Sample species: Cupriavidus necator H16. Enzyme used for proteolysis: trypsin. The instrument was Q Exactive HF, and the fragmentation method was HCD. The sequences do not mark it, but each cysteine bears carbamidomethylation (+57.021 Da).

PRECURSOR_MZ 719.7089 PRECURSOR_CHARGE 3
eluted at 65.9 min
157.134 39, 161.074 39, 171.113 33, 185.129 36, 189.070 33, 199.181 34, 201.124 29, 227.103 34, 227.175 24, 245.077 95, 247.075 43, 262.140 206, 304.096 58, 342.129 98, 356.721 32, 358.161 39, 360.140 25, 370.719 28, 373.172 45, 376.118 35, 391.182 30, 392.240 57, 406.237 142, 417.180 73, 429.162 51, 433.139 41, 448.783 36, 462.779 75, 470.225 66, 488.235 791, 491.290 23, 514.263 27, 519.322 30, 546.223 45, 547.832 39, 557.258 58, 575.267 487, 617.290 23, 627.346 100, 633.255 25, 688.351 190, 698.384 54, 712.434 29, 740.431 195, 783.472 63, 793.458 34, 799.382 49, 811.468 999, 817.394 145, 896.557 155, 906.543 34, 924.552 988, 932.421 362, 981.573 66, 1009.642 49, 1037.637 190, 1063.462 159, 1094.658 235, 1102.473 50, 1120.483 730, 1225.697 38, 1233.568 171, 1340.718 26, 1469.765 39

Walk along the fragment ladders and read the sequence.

Since the precursor at m/z 719.7089 has charge 3+, its neutral mass is 2156.105 Da.

y ions in order from the C-terminus, measured from water plus a proton (19.018):
y2 262.140: +243.122 = a gap (could be D + K, or R + S, in either order)
y3 391.182: +129.042 = E
y4 488.235: +97.053 = P
y5 575.267: +87.032 = S
y6 688.351: +113.084 = L/I
y7 817.394: +129.043 = E
y8 932.421: +115.027 = D
y9 1063.462: +131.041 = M
y10 1120.483: +57.021 = G
y11 1233.568: +113.085 = L/I
Spacing between the final y ion and MH+: 923.54 = unidentified residues

b ions, from the N-terminus, starting at a proton (1.007):
b ion 514.263: +513.256 = unidentified residues
b ion 627.346: +113.083 = L/I
b ion 740.431: +113.085 = L/I
b ion 811.468: +71.037 = A
b ion 924.552: +113.084 = L/I
b ion 1037.637: +113.085 = L/I
b ion 1094.658: +57.021 = G
b ion 1225.697: +131.039 = M
b ion 1340.718: +115.021 = D
b ion 1469.765: +129.047 = E

Result: <513.256>LLALLGMDELSPE<243.122>, incomplete where a mass is shown. L = Leu or Ile.

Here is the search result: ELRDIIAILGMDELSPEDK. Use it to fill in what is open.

513.256: ELRD, 513.255 by calculation
243.122: DK, 243.122 by calculation
The peptide's calculated mass is 2156.103 Da.

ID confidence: confident, 99%
Explained peaks: 262.140: y(2) +DK, 391.182: y(3) +E, 488.235: y(4) +P, 575.267: y(5) +S, 688.351: y(6) +L, 817.394: y(7) +E, 932.421: y(8) +D, 1063.462: y(9) +M, 1120.483: y(10) +G, 1233.568: y(11) +L, 617.290: y(11)^2, 514.263: b(4), 627.346: b(5) +I, 740.431: b(6) +I, 370.719: b(6)^2, 811.468: b(7) +A, 406.237: b(7)^2, 924.552: b(8) +I, 462.779: b(8)^2, 1037.637: b(9) +L, 519.322: b(9)^2, 1094.658: b(10) +G, 547.832: b(10)^2, 1225.697: b(11) +M, 1340.718: b(12) +D, 1469.765: b(13) +E, 373.172: y(3)-H2O, 470.225: y(4)-H2O, 557.258: y(5)-H2O, 799.382: y(7)-H2O, 1102.473: y(10)-H2O, 793.458: b(7)-H2O, 906.543: b(8)-H2O, 712.434: a(6), 783.472: a(7), 896.557: a(8), 1009.642: a(9), 157.134: IA-CO internal, 161.074: GM-CO internal, 171.113: LG internal, 185.129: IA internal, 189.070: GM internal, 199.181: II-CO internal, 201.124: LS internal, 227.103: PE internal, 227.175: II internal, 245.077: DE internal, 247.075: MD internal, 304.096: GMD internal, 342.129: PED internal, 358.161: DEL internal, 376.118: MDE internal, 417.180: LGMD internal, 429.162: SPED internal, 433.139: GMDE internal